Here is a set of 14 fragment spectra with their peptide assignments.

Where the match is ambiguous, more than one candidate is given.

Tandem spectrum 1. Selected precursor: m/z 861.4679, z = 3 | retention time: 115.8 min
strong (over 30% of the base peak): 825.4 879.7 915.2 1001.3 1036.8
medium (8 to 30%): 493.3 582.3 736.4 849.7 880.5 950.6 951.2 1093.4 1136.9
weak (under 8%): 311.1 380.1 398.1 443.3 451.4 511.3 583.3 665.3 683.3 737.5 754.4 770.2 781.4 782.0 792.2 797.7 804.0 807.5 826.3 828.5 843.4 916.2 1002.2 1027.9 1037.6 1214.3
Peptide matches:
  [+42.0106]-MHSLATAAPVPTTLAQVDREK[+304.2071] 99%
Chemical formula: C106[13C]7H189N29[15N]2O35S; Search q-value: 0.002; Organism: Homo sapiens
Interpreted peaks:
311.1  b2
380.1  b3-H2O
398.1  b3
451.4  y1
493.3  b4-H2O
582.3  b5
583.3  b5 13C
665.3  b6-H2O
683.3  b6
736.4  b7-H2O or y3
754.4  b7
807.5  b8-H2O
825.4  b8
826.3  b8 13C
879.7  y13++
915.2  y14++
950.6  y5
1001.3  y16++
1036.8  y17++
1093.4  y18++
1136.9  y19++

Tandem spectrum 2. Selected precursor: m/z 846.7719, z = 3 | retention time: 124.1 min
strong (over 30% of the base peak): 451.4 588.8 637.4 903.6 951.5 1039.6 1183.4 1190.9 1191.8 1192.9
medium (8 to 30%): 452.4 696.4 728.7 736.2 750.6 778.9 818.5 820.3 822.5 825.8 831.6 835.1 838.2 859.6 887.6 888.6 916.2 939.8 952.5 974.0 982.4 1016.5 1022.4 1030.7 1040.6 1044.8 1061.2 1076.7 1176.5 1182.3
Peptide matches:
  [+304.2071]-IENLELMSQHGC[+57.0215]NAWK[+304.2071] 99%
Chemical formula: C98[13C]14H178N26[15N]4O32S2; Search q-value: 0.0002; Organism: Homo sapiens
Interpreted peaks:
451.4  y1
588.8  y7++
637.4  y2
696.4  y9++
750.6  b10++
778.9  b11++
818.5  y11++
822.5  y4
903.6  b5
916.2  b13++
939.8  y13++
951.5  b14++
1016.5  b6
1039.6  y6
1040.6  y6 13C
1044.8  b15++
1061.2  y15++
1176.5  y7

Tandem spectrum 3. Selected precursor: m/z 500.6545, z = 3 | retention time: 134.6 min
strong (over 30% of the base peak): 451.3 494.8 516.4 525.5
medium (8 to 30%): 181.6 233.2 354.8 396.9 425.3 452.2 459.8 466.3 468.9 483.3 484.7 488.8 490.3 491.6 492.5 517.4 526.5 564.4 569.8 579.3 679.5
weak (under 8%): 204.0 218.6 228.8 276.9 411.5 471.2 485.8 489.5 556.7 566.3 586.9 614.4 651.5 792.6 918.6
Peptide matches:
  [+304.2071]-NFILGSLK[+304.2071] 99%
Chemical formula: C58[13C]14H120N12[15N]4O17; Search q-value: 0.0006; Organism: Homo sapiens
Interpreted peaks:
354.8  y4++
396.9  b4++
411.5  y5++
425.3  b5++
451.3  y1
452.2  y1 13C
468.9  b6++
494.8  prec-H2O+++
516.4  b7-H2O++
525.5  b7++
564.4  y2
566.3  b2
679.5  b3
792.6  b4
918.6  b6-H2O

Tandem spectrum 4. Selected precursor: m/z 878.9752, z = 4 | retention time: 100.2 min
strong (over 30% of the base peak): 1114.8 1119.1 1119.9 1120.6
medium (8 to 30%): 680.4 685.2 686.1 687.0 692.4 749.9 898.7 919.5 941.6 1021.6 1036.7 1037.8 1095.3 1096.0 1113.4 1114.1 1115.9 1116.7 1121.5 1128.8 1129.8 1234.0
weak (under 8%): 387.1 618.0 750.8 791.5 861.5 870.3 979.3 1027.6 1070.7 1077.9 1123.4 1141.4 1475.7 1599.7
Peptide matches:
  [+304.2071]-EEEVQQGQQDLEK[+304.2071]EREELQQK[+304.2071] 90%
Chemical formula: C130[13C]21H249N35[15N]6O53; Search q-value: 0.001; Organism: Homo sapiens
Interpreted peaks:
618.0  y7++
680.4  y11+++
692.4  b3
791.5  b4
898.7  y9++ or b17+++
919.5  b5
941.6  y18+++
1027.6  y20+++
1141.4  y13++
1234.0  y15++

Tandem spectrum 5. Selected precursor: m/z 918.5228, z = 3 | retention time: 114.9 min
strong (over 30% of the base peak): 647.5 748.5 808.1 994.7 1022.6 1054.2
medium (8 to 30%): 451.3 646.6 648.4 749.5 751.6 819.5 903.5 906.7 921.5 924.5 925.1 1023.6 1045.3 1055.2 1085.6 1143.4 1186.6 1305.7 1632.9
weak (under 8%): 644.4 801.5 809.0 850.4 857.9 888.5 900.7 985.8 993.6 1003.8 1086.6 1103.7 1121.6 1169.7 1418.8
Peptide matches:
  [+304.2071]-ANSATTATPSVLTIQSSATPVK[+304.2071] 99%
Chemical formula: C107[13C]14H207N27[15N]4O40; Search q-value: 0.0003; Organism: Homo sapiens
Interpreted peaks:
451.3  y1
644.4  b11-H2O++
647.5  y3
748.5  y4
751.6  b13-H2O++
801.5  y5-H2O
808.1  b14-H2O++
819.5  y5
850.4  b6
888.5  y6-H2O
903.5  b7-H2O
906.7  y6
921.5  b7
924.5  b16++
993.6  y7
994.7  b18-H2O++
1022.6  b8
1023.6  b8 13C
1045.3  b19-H2O++ or y18-NH3++
1054.2  b19++
1103.7  y8-H2O
1121.6  y8
1143.4  b21-H2O++
1305.7  b11
1418.8  b12
1632.9  b14

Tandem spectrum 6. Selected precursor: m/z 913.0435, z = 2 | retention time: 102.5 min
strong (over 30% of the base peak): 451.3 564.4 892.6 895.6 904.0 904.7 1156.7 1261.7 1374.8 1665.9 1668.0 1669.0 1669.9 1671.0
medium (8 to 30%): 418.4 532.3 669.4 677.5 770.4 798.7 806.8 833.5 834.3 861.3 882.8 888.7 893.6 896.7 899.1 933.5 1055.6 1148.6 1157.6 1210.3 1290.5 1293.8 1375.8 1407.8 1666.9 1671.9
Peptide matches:
  [+304.2071]-LNHTYSQLLK[+304.2071] 99%
Chemical formula: C71[13C]14H139N17[15N]4O22; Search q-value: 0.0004; Organism: Homo sapiens
Interpreted peaks:
418.4  b1
451.3  y1
532.3  b2
564.4  y2
669.4  b3
677.5  y3
770.4  b4
892.6  y5
893.6  y5 13C
904.0  prec-H2O++
933.5  b5
1055.6  y6
1148.6  b7
1156.7  y7
1157.6  y7 13C
1261.7  b8
1293.8  y8
1374.8  b9
1375.8  b9 13C
1407.8  y9

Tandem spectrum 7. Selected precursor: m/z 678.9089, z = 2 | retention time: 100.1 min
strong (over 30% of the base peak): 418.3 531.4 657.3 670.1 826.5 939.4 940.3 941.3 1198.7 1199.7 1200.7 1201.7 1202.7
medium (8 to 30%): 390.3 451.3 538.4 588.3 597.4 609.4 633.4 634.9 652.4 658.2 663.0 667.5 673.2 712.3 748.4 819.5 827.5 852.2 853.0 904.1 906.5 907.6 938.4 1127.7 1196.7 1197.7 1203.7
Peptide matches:
  [+304.2071]-LLGC[+57.0215]ASK[+304.2071] 99%
Chemical formula: C47[13C]14H107N11[15N]4O16S; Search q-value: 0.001; Organism: Homo sapiens
Interpreted peaks:
390.3  a1
418.3  b1
451.3  y1
531.4  b2
538.4  y2
588.3  b3
609.4  y3
670.1  prec-H2O++
748.4  b4
819.5  b5
826.5  y5
827.5  y5 13C
906.5  b6
939.4  y6

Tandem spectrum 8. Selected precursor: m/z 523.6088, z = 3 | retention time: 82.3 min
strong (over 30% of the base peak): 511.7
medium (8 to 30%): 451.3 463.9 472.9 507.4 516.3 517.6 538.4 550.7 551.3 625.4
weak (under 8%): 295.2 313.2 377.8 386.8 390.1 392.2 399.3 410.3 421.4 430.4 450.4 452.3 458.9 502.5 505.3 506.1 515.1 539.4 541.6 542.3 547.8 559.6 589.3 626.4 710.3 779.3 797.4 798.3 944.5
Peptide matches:
  [+304.2071]-M[+15.9949]EESFSSK[+304.2071] 99%
Chemical formula: C55[13C]14H111N11[15N]4O23S; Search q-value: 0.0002; Organism: Homo sapiens
Interpreted peaks:
313.2  y3++
386.8  y4++
399.3  b4++
430.4  y5++
451.3  y1
463.9  b5-H2O++
472.9  b5++
507.4  b6-H2O++
516.3  b6++
517.6  prec-H2O+++
538.4  y2
539.4  y2 13C
625.4  y3
626.4  y3 13C
710.3  b3
779.3  b4-H2O
797.4  b4
798.3  b4 13C
944.5  b5

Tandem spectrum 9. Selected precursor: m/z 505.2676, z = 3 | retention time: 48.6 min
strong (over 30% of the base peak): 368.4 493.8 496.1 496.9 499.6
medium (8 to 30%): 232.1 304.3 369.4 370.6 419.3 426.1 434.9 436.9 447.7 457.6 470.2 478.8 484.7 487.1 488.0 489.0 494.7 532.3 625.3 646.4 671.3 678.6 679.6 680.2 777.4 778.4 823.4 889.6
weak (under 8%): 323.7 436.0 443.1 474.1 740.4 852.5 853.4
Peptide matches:
  [+304.2071]-NLNQDQQHGR 99%
Chemical formula: C55[13C]7H101N21[15N]2O21; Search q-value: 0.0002; Organism: Homo sapiens
Interpreted peaks:
232.1  y2
323.7  b3++
419.3  b1
434.9  y7++
499.6  prec-H2O+++
532.3  b2
625.3  y5
646.4  b3
740.4  y6
889.6  b5

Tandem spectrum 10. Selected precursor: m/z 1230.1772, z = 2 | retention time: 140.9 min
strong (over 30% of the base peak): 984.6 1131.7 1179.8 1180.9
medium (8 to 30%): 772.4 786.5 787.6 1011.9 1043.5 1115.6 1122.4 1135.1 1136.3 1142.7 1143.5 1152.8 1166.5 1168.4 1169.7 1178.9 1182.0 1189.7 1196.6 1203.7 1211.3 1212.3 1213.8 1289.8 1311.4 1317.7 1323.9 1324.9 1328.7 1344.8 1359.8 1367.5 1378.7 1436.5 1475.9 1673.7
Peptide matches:
  [+304.2071]-IIQQAGQVWFPDSAYK[+304.2071] 90%
Chemical formula: C103[13C]14H177N23[15N]4O30; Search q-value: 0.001; Organism: Homo sapiens
Interpreted peaks:
772.4  y4
984.6  y6
1043.5  b7
1131.7  y7
1142.7  b8
1317.7  y8
1328.7  b9
1475.9  b10

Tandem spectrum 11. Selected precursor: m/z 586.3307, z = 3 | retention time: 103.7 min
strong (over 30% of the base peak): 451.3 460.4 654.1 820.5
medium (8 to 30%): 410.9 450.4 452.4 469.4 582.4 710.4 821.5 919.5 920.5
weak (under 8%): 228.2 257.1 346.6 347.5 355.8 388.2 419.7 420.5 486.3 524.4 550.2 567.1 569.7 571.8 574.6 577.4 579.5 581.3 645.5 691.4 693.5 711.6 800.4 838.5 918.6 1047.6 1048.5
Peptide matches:
  [+304.2071]-ADSLEVQQMK[+304.2071] 99%
Chemical formula: C63[13C]14H131N15[15N]4O24S; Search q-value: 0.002; Organism: Homo sapiens
Interpreted peaks:
355.8  y3++
410.9  b5++
451.3  y1
452.4  y1 13C
460.4  b6++
469.4  y5++
524.4  b7++
579.5  b8-H2O++
582.4  y2
654.1  b9++
693.5  y3-NH3
710.4  y3
711.6  y3 13C
820.5  b5
838.5  y4
919.5  b6
920.5  b6 13C
1047.6  b7
1048.5  b7 13C

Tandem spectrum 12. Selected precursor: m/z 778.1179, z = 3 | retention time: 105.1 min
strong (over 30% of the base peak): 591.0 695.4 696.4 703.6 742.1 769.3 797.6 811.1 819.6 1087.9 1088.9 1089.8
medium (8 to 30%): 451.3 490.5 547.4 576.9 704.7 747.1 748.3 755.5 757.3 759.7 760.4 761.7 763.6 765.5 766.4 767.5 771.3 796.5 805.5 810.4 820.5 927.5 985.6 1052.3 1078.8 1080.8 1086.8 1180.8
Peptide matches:
  [+304.2071]-K[+304.2071]ELNSPQMTPFK[+304.2071] 99%
Chemical formula: C87[13C]21H177N19[15N]6O28S; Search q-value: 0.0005; Organism: Homo sapiens
Interpreted peaks:
451.3  y1
490.5  b3++
547.4  b4++
576.9  y7++
591.0  b5++
695.4  y3
696.4  y3 13C
703.6  b7++
769.3  b8++
796.5  y4
819.6  b9++
927.5  y5
1180.8  b5

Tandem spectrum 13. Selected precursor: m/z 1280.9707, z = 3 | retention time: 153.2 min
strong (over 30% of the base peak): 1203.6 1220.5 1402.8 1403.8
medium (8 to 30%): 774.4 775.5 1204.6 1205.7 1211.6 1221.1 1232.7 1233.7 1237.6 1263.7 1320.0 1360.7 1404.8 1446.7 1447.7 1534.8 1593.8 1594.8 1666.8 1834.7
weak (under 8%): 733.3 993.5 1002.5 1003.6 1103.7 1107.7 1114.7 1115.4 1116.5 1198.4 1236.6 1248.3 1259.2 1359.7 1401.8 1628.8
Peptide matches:
  [+304.2071]-IEGQLEEEGLPEYIDDIFSGVSNDIGTEAQIR 90%
Chemical formula: C161[13C]7H263N39[15N]2O61; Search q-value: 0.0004; Organism: Homo sapiens
Interpreted peaks:
774.4  y7
775.5  y7 13C
1002.5  y9
1103.7  b7
1116.5  y10
1198.4  b18++
1203.6  y11
1204.6  y11 13C
1220.5  y22++
1232.7  b8 or b19-H2O++
1320.0  b21++
1359.7  y13
1360.7  y25-H2O++
1402.8  b10
1403.8  b10 13C
1446.7  y14
1447.7  y14 13C
1593.8  y15
1594.8  y15 13C
1628.8  b12

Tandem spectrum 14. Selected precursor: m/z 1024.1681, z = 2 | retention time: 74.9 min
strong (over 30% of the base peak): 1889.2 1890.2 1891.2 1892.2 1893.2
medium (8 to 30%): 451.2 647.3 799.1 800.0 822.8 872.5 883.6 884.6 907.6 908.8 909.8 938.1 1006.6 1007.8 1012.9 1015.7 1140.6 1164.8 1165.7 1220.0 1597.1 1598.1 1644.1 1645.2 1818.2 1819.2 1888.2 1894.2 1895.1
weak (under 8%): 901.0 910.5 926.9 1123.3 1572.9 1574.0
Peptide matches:
  [+304.2071]-VAK[+304.2071]QEK[+304.2071]K[+304.2071] 99%
Chemical formula: C68[13C]28H167N15[15N]8O23; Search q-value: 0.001; Organism: Homo sapiens
Interpreted peaks:
451.2  y1
799.1  b6++
822.8  y6++
883.6  y2
884.6  y2 13C
907.6  b3
1012.9  y3
1140.6  y4
1164.8  b5
1165.7  b5 13C
1572.9  y5
1574.0  y5 13C
1597.1  b6
1598.1  b6 13C
1644.1  y6
1645.2  y6 13C

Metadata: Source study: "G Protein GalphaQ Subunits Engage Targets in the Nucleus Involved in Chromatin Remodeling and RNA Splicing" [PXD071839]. Organism: Homo sapiens. Proximity labeling screen to identify signaling partners of the G protein alpha subunit Galphaq in HEK293A cells using TurboID fused to wild-type or constitutively active (Q209L) Galphaq, with a plasma membrane-targeted TurboID-CaaX as a non-specific control, each in triplicate. Biotinylated proteins were captured by streptavidin and quantified by TMT10plex multiplexed LC-MS/MS. Sample conditions: strain: HEK293A; material: cells; extract: streptavidin pulldown of biotinylated proteins; multiplexed conditions: Galphaq(Q209L)-TurboID, Galphaq(wild type)-TurboID, TurboID-CaaX control. The protease here was trypsin. Which instrument and fragmentation? Orbitrap Fusion and CID. Expect fragment mass errors of up to 0.5 m/z.